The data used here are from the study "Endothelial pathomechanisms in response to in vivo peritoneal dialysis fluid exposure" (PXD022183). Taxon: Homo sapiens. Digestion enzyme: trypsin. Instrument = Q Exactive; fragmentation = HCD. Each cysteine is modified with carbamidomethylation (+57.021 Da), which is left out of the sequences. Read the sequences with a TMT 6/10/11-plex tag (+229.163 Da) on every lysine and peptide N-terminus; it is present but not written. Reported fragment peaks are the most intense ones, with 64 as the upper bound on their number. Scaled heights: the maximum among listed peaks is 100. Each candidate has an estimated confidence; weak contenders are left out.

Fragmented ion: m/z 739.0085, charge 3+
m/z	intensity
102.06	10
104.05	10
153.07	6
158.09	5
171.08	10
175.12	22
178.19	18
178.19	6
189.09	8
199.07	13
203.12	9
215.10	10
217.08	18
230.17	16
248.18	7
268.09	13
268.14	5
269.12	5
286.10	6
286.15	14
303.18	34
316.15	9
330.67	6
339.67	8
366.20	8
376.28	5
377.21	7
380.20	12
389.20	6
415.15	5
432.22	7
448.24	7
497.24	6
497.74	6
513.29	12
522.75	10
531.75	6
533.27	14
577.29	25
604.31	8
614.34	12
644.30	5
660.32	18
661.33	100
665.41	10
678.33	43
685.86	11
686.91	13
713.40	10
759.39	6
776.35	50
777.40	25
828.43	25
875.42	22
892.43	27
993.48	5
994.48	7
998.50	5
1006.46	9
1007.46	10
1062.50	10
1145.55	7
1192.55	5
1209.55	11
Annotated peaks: 661.33 (y6), 776.35 (y7), 678.33 (b4), 303.18 (y2), 892.43 (b6), 577.29 (b3), 828.43 (b6-CH4SO), 777.40 (b5), 175.12 (y1), 875.42 (y8), 660.32 (b4-H2O), 217.08 (int DT), 230.17 (tag ion), 533.27 (y4), 286.15 (y2-NH3), 199.07 (int DT-H2O), 513.29 (b3-CH4SO), 614.34 (b4-CH4SO), 1209.55 (b9), 1007.46 (y9 isotope), 215.10 (int VD), 1062.50 (b8-H2O), 171.08 (int TS-H2O), 102.06 (Imm-E), 104.05 (Imm-M), 713.40 (b5-CH4SO), 1006.46 (y9), 316.15 (int TVD), 189.09 (int TS), 604.31 (y5), 1145.55 (b9-CH4SO), 432.22 (y3), 377.21 (b1), 448.24 (b2), 759.39 (b5-H2O), 993.48 (b7), 158.09 (y1-NH3), 644.30 (y6-NH3)
Interpretation: M(ox)AETVDTSEMVN(deam)GATEQR, almost certain
Molecular formula: C85[13C]4H148N23[15N]O37S2; Share of listed intensity explained: 76%; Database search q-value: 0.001; Order taken from the database: S8-E9